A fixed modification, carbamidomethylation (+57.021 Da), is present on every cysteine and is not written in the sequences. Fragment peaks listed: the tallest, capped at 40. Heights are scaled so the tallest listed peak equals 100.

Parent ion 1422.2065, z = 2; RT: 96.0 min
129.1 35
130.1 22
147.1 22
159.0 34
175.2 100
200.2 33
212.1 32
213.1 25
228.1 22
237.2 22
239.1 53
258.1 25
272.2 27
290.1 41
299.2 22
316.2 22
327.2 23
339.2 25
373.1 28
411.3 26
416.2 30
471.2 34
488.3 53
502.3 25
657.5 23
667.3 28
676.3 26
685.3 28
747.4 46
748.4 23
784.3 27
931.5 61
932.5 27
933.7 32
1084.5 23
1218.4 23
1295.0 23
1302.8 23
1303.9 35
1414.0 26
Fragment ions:
| m/z | ion |
|---|---|
| 175.2 | y1 +R |
| 290.1 | y2 +D |
| 488.3 | y4 +PT |
| 676.3 | y6 +ST |
| 747.4 | y7 +A |
| 931.5 | y9 +AI |
| 239.1 | b2 +HT |
| 685.3 | b6 |
| 784.3 | b7 +V |
| 1084.5 | b20^2 |
| 272.2 | y2-18 |
| 373.1 | y3-18 |
| 667.3 | b6-18 |
| 657.5 | a6 |
| 471.2 | y4-17 or a4 |
| 1414.0 | p-17^2 |
| 748.4 | y7 13C |
| 932.5 | y9 13C |
Candidate sequences: {"HTIFGEVVDEESQKVVDAIASTPTDR": "90%"}
Modifications: none; Precursor mass error: -0.0 ppm; Intensity explained: 54%; Protein: Peptidyl-prolyl cis-trans isomerase (MSMEG_0024, A0QNF6); Location: 134-159; Taxon: Mycolicibacterium smegmatis; Measured neutral mass: 2842.398 Da; Order not fixed by the main ion series: H1-T2, I3-E6, V8-D17, A18-I19, S21-T22, P23-T24

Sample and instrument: Sample organism: Mycolicibacterium smegmatis. The sample: material: whole cells; medium: Middlebrook 7H9; time: mid-exponential phase (OD600 0.8); genotype: wild type. Digestion was done with trypsin. Spectra from Orbitrap Fusion. Fragment tolerance: 0.5 m/z.